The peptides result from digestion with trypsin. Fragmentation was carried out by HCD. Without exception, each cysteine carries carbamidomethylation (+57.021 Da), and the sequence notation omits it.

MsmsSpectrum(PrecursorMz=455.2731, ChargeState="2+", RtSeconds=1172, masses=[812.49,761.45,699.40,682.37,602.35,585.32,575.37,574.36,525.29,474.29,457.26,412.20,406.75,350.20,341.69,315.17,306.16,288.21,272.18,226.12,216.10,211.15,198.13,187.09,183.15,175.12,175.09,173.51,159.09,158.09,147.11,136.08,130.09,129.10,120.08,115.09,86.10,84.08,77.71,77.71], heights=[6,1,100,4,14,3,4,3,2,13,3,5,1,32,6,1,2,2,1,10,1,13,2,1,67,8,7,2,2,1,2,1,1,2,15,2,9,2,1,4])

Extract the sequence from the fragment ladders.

The precursor's neutral mass is 908.532 Da, given m/z 455.2731 and charge 2+.

The y-ion series, read from the C-terminus, with a start of 19.018 (water plus a proton):
y1 175.12: +156.10 = R
y2 288.21: +113.09 = L/I
y3 474.29: +186.08 = W
y4 602.35: +128.06 = Q
y5 699.40: +97.05 = P
y6 812.49: +113.09 = L/I
Step from the final y ion to the whole peptide (MH+): 97.05 = P

The spectrum is assigned to PLPQWIR, calculated mass 908.523 Da. The ladders do not distinguish L from I.

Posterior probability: 99%
Fragment matches: immonium L/I 86.10, y1-NH3 158.09, immonium W 159.09, y1 175.12, a2 183.15, internal PQ-CO 198.13, b2 211.15, internal PQ 226.12, y2 288.21, y5-NH3²⁺ 341.69, y5²⁺ 350.20, y6²⁺ 406.75, internal PQW 412.20, y3-NH3 457.26, y3 474.29, internal LPQW 525.29, y4-NH3 585.32, y4 602.35, y5-NH3 682.37, y5 699.40, y6 812.49